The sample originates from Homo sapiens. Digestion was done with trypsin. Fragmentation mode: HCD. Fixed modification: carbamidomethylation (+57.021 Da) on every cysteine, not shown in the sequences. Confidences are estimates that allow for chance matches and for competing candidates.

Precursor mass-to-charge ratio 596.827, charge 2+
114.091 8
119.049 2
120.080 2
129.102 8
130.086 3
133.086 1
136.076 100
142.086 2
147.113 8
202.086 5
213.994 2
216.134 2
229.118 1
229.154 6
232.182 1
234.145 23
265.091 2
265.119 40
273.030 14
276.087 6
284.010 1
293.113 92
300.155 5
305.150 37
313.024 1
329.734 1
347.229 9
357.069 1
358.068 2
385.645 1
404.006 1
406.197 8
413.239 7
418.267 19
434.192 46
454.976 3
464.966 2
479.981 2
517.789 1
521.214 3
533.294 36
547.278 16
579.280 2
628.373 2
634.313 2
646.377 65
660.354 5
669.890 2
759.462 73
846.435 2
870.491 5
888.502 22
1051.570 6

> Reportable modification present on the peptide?
Yes, specifically acetylation on the N-terminus.

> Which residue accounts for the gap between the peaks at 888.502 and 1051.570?
The separation is 163.068, consistent with tyrosine (Y) at residue mass 163.063.

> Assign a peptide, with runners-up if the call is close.
[+42.0106]-VYELIDALSK 0.99

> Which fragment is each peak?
[(136.08, "immonium Y"), (293.11, "internal-YE"), (759.46, "y7"), (646.38, "y6"), (434.19, "b3"), (265.12, "internal-YE-CO"), (305.15, "b2"), (533.29, "y5"), (234.15, "y2"), (888.50, "y8"), (418.27, "y4"), (547.28, "b4"), (347.23, "y3"), (129.10, "y1-H2O"), (147.11, "y1"), (406.20, "a3"), (114.09, "a1"), (413.24, "internal-LIDA"), (1051.57, "y9"), (300.16, "internal-IDA"), (870.49, "y8-H2O"), (660.35, "b5"), (130.09, "y1-NH3"), (142.09, "b1"), (216.13, "y2-H2O"), (628.37, "y6-H2O"), (229.12, "internal-ID")]

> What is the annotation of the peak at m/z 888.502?
The signal at m/z 888.502 corresponds to y8, namely the last 8 residues (ELIDALSK), charge 1+.

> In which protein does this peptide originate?
Rabenosyn-5 (RBSN, Q9H1K0), residues 325 to 334.

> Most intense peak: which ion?
The m/z 136.076 peak is immonium Y, meaning the immonium ion of tyrosine.